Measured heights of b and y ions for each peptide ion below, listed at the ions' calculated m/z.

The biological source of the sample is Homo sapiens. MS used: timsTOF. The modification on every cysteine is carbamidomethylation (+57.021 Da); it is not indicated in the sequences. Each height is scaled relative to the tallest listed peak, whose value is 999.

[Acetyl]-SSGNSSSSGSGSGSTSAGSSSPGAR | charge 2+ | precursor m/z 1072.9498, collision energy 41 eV
400.2303|999 "y4"
487.2623|799 "y5"
574.2944|290 "y6"
718.3478|759 "y8"
736.2744|599 "b8"
789.3849|529 "y9"
793.2958|829 "b9"
876.4170|539 "y10"
937.3494|819 "b11"
1024.3813|809 "b12"
1265.5717|490 "y15"
1427.5518|370 "b17"

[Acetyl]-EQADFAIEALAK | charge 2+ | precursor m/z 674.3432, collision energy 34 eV
300.1190|473 "b2"
331.2340|724 "y3"
486.1831|515 "b4"
531.3137|999 "y5"
644.3978|287 "y6"
704.2886|233 "b6"
715.4349|909 "y7"
862.5033|485 "y8"
946.4153|515 "b8"
977.5302|604 "y9"
1017.4524|191 "b9"
1048.5674|772 "y10"
1176.6260|766 "y11"

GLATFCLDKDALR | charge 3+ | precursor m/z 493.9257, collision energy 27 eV
288.2030|447 "y2"
359.2401|515 "y3"
474.2671|538 "y4"
495.7555|885 "y8++"
569.2897|416 "y9++"
619.8135|545 "y10++"
655.3321|999 "y11++"
830.4730|522 "y7"
990.5037|310 "y8"

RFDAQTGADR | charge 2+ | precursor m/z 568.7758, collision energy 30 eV
290.1459|403 "y2"
304.1768|327 "b2"
361.1830|214 "y3"
418.2045|341 "y4"
419.2037|530 "b3"
490.2408|214 "b4"
519.2521|211 "y5"
618.2994|258 "b5"
718.3478|977 "y7"
719.3471|410 "b6"
776.3686|483 "b7"
833.3748|312 "y8"
847.4057|305 "b8"
962.4326|999 "b9"
980.4432|443 "y9"

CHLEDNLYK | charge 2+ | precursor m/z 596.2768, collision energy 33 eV
298.0968|706 "b2"
310.1761|291 "y2"
411.1809|160 "b3"
423.2602|185 "y3"
537.3031|120 "y4"
540.2235|232 "b4"
652.3301|274 "y5"
655.2504|426 "b5"
769.2933|811 "b6"
781.3727|584 "y6"
882.3774|999 "b7"
894.4567|228 "y7"
1031.5156|169 "y8"
1045.4408|112 "b8"

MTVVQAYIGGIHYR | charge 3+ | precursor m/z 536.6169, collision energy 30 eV
332.1638|340 "b3"
338.1823|291 "y2"
408.2298|91 "y7++"
431.2323|166 "b4"
475.2412|352 "y3"
525.2800|416 "y9++"
630.3279|227 "b6"
638.8435|348 "y11++"
645.3467|999 "y5"
702.3682|545 "y6"
738.9016|204 "y13++"
815.4523|942 "y7"
978.5156|174 "y8"
1049.5527|235 "y9"
1177.6113|220 "y10"

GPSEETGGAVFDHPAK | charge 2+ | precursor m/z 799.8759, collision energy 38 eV
242.1135|405 "b3"
315.2027|999 "y3"
371.1561|475 "b4"
452.2616|713 "y4"
500.1987|657 "b5"
567.2885|314 "y5"
601.2464|685 "b6"
658.2679|489 "b7"
714.3569|433 "y6"
715.2893|300 "b8"
786.3264|845 "b9"
813.4254|440 "y7"
884.4625|342 "y8"
885.3948|363 "b10"
941.4839|377 "y9"
998.5054|482 "y10"
1032.4633|657 "b11"
1099.5531|419 "y11"
1147.4902|161 "b12"
1228.5957|454 "y12"
1284.5491|251 "b13"
1444.6703|293 "y14"

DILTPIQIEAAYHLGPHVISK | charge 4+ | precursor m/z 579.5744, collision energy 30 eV
342.2024|428 "b3"
347.2289|485 "y3"
443.2500|371 "b4"
575.8220|999 "y10++"
646.8591|742 "y12++"
653.3868|735 "b6"
680.4090|307 "y6"
711.3804|414 "y13++"
737.4304|278 "y7"
767.9225|657 "y14++"
781.4454|557 "b7"
831.9517|728 "y15++"
850.5145|342 "y8"
888.4938|849 "y16++"
935.4965|342 "b17++"
937.0201|485 "y17++"
985.0307|207 "b18++"
987.5440|314 "y18++"
987.5734|442 "y9"

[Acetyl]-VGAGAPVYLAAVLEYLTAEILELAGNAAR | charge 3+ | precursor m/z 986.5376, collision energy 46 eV
327.1663|822 "b4"
398.2034|679 "b5"
431.2361|206 "y4"
488.2576|456 "y5"
559.2947|999 "y6"
594.3246|160 "b7"
672.3787|498 "y7"
801.4213|292 "y8"
870.4720|173 "b9"
914.5054|798 "y9"
941.5091|308 "b10"
1009.0519|230 "y19++"
1012.5462|288 "b11"
1027.5895|201 "y10"
1111.6146|123 "b12"
1156.6321|288 "y11"
1227.6692|333 "y12"
1328.7168|189 "y13"

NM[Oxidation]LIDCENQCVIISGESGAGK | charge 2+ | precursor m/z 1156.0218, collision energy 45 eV
375.1697|428 "b3"
419.2249|520 "y5"
488.2537|243 "b4"
548.2675|588 "y6"
605.2889|386 "y7"
692.3210|999 "y8"
763.3113|756 "b6"
805.4050|420 "y9"
918.4891|369 "y10"
1017.5575|596 "y11"
1134.4554|562 "b9"
1177.5881|386 "y12"
1294.4861|789 "b10"
1393.5544|512 "b11"

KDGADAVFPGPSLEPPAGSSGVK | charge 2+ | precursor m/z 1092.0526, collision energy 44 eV
487.2147|896 "b5"
558.2518|921 "b6"
702.3781|646 "y8"
804.3887|465 "b8"
901.4414|999 "b9"

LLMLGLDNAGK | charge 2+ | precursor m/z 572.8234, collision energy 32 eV
227.1754|274 "b2"
275.1714|82 "y3"
358.2159|368 "b3"
389.2143|235 "y4"
504.2412|195 "y5"
528.3214|263 "b5"
617.3253|223 "y6"
674.3468|999 "y7"
787.4308|443 "y8"
918.4713|722 "y9"
941.5125|136 "b9"
1031.5554|152 "y10"

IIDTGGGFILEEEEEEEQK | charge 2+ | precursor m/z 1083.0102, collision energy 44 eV
227.1754|826 "b2"
275.1714|826 "y2"
500.2715|754 "b5"
533.2566|999 "y4"
557.2930|449 "b6"
662.2991|714 "y5"
761.3828|398 "b8"
874.4669|500 "b9"
920.3843|550 "y7"
987.5510|489 "b10"
1178.4695|306 "y9"
1291.5536|591 "y10"